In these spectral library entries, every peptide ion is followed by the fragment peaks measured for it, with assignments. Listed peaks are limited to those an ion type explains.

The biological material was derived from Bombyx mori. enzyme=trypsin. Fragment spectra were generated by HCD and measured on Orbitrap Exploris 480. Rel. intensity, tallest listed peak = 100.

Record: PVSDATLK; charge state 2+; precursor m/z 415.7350
129.103;52 = y1-H2O
130.087;42 = y1-NH3
147.113;73 = y1
169.134;100 = a2
197.129;86 = b2
260.198;18 = y2
274.104;7 = int(SDA)
361.245;10 = y3
375.152;14 = int(SDAT)
399.187;7 = b4
432.282;13 = y4
470.226;12 = b5
547.312;5 = y5
553.260;5 = b6-H2O
616.327;5 = y6-H2O
634.342;65 = y6
733.411;38 = y7
Confidence: near certain

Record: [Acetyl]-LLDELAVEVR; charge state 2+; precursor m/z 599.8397
128.107;100 = a1
129.113;3 = imm. R
157.134;6 = int(LA-CO)
158.093;3 = y1-NH3
175.119;13 = y1
185.129;2 = int(LA)
201.124;2 = int(LD-CO)
229.119;5 = int(LD)
241.192;46 = a2
243.135;2 = int(EL)
245.077;6 = int(DE)
251.176;9 = b2-H2O
257.162;3 = y2-NH3
269.187;10 = b2
274.188;20 = y2
300.157;2 = int(AVE)
358.161;6 = int(LDE)
384.214;18 = b3
386.206;2 = y3-NH3
403.232;7 = y3
429.199;3 = int(DELA)
485.263;4 = a4
502.300;12 = y4
513.256;9 = b4
573.337;37 = y5
626.344;2 = b5
686.422;28 = y6
797.454;3 = y7-H2O
815.464;26 = y7
912.483;3 = y8-H2O
913.474;3 = y8-NH3
930.492;94 = y8
1043.576;19 = y9
Confidence: very likely